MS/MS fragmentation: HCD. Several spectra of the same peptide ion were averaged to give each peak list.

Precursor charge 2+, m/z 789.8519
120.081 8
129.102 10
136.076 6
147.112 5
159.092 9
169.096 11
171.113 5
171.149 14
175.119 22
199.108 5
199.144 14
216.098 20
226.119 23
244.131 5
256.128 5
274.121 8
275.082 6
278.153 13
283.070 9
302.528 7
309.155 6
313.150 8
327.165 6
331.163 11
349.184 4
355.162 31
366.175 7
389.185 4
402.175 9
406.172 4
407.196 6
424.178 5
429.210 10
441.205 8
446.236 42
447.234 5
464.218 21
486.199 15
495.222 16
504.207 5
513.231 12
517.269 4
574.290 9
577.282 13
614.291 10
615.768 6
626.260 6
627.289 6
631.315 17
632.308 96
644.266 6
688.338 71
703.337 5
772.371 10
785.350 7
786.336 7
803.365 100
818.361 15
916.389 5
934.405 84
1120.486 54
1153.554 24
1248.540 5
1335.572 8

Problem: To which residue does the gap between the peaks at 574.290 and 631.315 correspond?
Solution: The gap equals 57.025 and corresponds to glycine (G), which has a residue mass of 57.021.

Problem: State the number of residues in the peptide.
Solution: Its length is 16 residues.

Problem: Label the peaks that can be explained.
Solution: 175.119: y1, 349.184: y3, 446.236: y4, 517.269: y5, 574.290: y6, 631.315: y7, 688.338: y8, 803.365: y9, 934.405: y10, 1120.486: y11, 1248.540: y12, 1335.572: y13, 244.131: b3, 331.163: b4, 429.210: y4-NH3, 614.291: y7-NH3, 785.350: y9-H2O, 786.336: y9-NH3, 916.389: y10-H2O, 615.768: y12-H2O++, 226.119: b3-H2O, 313.150: b4-H2O, 441.205: b5-H2O, 627.289: b6-H2O, 169.096: internal AP, 216.098: internal SQ, 256.128: internal APS, 402.175: internal SQW, 159.092: imm. W, 447.234: y4 isotope

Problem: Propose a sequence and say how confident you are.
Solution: GSVSQWMN(deam)GGGAPSSR
Probability correct: 99%
Could also be: none in contention